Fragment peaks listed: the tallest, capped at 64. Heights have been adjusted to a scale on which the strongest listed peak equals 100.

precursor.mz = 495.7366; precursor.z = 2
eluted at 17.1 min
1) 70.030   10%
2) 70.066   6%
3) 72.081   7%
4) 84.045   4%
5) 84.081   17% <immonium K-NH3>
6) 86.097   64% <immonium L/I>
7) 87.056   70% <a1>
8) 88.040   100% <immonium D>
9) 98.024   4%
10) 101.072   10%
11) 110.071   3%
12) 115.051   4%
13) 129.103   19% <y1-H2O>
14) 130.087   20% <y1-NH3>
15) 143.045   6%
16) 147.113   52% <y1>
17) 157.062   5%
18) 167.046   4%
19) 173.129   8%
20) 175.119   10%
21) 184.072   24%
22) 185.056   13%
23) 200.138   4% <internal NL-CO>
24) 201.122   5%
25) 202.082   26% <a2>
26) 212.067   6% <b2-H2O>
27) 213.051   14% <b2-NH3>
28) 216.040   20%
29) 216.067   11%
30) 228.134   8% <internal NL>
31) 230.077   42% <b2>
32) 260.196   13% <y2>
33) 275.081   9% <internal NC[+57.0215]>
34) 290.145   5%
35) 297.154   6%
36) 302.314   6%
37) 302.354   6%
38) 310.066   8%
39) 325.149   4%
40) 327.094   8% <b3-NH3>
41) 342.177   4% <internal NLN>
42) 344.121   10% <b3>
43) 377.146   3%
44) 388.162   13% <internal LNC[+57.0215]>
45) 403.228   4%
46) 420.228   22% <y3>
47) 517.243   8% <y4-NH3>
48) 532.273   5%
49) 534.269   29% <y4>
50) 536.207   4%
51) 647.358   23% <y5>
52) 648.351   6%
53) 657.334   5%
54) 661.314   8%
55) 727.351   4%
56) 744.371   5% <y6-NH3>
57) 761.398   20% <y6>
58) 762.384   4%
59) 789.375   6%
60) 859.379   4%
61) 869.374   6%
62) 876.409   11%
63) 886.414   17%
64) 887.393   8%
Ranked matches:
1) NDNLNC[+57.0215]IK (secure, 99%)
Formula: C39H67N13O15S; Monoisotopic mass: 989.4600 Da; Precursor error: -1.4 ppm; Intensity explained: 68%; Backbone bonds with an ion: 6 of 7; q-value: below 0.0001; Neutral mass: 989.459 Da; Residues the ladder does not order: N1-D2
Probable second peptide in the scan: LSQEEIDR (2+), giving 175.119 (y1), 201.122 (b2), 290.145 (y2), 403.228 (y3), 532.273 (y4), 661.314 (y5), 789.375 (y6), 876.409 (y7)

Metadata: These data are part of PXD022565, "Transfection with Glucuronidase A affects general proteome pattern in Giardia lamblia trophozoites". Species: Giardia duodenalis assemblage B. Trophozoite pellets lysed in 8 M urea, reduced, alkylated, acetone precipitated, trypsin digested; 500 ng injected in triplicate on EASY-nLC 1000 C18 60 min gradient, Q Exactive HF, top-15 data-dependent acquisition. Recorded for this sample: strain: WBC6; material: trophozoites; genotype: wild type (untransfected); medium: modified TYI-S-33. Enzyme: trypsin. Spectra were acquired by HCD fragmentation; the instrument was Q Exactive HF.